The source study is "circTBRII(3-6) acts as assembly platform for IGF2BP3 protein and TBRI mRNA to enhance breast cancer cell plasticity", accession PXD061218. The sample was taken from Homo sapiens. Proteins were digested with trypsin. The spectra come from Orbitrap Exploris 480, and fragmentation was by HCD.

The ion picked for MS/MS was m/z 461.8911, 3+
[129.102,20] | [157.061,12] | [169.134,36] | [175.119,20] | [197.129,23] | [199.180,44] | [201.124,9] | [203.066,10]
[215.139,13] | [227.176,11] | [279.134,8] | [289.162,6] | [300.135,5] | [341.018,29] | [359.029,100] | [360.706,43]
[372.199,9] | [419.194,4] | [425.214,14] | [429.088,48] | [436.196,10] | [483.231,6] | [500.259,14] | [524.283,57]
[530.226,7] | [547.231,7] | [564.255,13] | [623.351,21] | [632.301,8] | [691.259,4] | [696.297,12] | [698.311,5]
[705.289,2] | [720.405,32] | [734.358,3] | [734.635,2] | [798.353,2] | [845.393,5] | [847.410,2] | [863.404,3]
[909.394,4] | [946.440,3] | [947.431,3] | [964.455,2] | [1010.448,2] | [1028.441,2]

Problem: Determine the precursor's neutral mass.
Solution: Computed: 1382.651 Da. Method: (m/z − 1.00728) × 3.

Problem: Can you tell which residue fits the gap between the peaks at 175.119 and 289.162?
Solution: The spacing comes out at 114.043. That corresponds to asparagine (N), residue mass 114.043.

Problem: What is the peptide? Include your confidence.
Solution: {"LLETESFQM(ox)NR": "secure"}

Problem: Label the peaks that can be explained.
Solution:
| m/z | ion |
|---|---|
| 175.119 | y1 |
| 199.180 | a2 |
| 227.176 | b2 |
| 289.162 | y2 |
| 372.199 | y3-CH4SO |
| 436.196 | y3 |
| 500.259 | y4-CH4SO |
| 547.231 | y4-NH3 |
| 564.255 | y4 |
| 734.358 | y6-CH4SO |
| 798.353 | y6 |
| 863.404 | y7-CH4SO |
| 909.394 | y7-H2O |
| 1010.448 | y8-H2O |
| 1028.441 | y8 |